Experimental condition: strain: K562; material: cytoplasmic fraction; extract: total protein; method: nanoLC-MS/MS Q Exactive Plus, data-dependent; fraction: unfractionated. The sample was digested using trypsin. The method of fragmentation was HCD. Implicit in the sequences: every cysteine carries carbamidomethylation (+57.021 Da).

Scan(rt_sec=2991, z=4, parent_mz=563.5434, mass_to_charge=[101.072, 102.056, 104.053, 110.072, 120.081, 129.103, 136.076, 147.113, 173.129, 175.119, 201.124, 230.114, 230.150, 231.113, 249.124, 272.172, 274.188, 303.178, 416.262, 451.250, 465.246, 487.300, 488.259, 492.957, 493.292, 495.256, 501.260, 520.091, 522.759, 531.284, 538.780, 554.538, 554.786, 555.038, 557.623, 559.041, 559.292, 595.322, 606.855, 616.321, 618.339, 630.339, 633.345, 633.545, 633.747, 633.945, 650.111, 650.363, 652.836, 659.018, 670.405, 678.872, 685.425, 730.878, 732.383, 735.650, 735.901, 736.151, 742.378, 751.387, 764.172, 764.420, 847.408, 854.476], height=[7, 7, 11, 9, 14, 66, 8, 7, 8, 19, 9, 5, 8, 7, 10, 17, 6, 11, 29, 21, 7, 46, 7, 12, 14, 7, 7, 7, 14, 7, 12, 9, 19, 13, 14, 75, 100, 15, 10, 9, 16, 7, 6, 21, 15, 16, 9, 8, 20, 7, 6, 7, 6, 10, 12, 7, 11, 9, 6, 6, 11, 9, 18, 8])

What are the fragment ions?
175.119 -> y1, 303.178 -> y2, 416.262 -> y3, 487.300 -> y4, 618.339 -> y5, 732.383 -> y6, 847.408 -> y7, 488.259 -> y8^2, 538.780 -> y9^2, 595.322 -> y10^2, 652.836 -> y11^2, 730.878 -> y13^2, 616.321 -> y16^3, 659.018 -> y17^3, 531.284 -> y18^4, 465.246 -> b8-H2O^2, 522.759 -> b9-H2O^2, 751.387 -> b13-H2O^2, 102.056 -> a1, 249.124 -> a2, 559.041 -> parent-H2O^4, 559.292 -> parent-NH3^4, 230.150 -> TK internal, 101.072 -> imm(Q), 104.053 -> imm(M), 120.081 -> imm(F)

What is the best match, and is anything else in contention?
EFKRETGVDLTKDNMALQR [99%]